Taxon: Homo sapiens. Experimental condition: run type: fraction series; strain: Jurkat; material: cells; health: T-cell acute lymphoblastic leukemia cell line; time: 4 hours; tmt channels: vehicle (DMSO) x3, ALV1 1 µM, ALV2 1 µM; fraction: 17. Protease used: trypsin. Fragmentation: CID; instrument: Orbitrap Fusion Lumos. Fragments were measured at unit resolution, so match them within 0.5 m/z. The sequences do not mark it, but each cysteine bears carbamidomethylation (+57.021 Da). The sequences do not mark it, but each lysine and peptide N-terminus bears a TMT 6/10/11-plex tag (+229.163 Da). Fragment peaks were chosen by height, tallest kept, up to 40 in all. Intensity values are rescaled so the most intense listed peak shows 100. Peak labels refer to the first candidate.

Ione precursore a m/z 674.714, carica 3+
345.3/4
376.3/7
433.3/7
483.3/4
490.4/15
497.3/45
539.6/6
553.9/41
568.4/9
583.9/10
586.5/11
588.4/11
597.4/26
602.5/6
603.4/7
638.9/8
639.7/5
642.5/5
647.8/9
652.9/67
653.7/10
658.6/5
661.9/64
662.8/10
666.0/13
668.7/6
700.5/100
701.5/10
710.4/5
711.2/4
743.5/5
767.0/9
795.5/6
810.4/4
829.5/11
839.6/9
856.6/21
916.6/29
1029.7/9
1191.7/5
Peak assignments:
m/z 376.3: y_1 +K
m/z 433.3: y_2 +G
m/z 490.4: y_3 +G
m/z 603.4: y_4 +L
m/z 700.5: y_5 +P
m/z 829.5: y_6 +E
m/z 916.6: y_7 +S
m/z 1029.7: y_8 +L
m/z 583.9: y_9++ +H
m/z 839.6: y_14++
m/z 345.3: b_1 +D
m/z 642.5: b_4 +PAE
m/z 743.5: b_5 +T
m/z 856.6: b_6 +L
m/z 497.3: b_7++ +H
m/z 553.9: b_8++ +L
m/z 597.4: b_9++ +S
m/z 661.9: b_10++ +E
m/z 710.4: b_11++ +P
m/z 767.0: b_12++ +L
m/z 795.5: b_13++ +G
m/z 586.5: y_4-NH3
m/z 588.4: b_9-H2O++
m/z 652.9: b_10-H2O++
m/z 668.7: precursor-H2O+++
m/z 701.5: y_5 isotope
Peptide call: DPAETLHLSEPLGGK
Estimated probability: 0.99
Mods: only the fixed ones
Backbone bonds with an ion: 12 of 14
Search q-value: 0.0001
Taxon: Homo sapiens
Observed mass: 2021.120 Da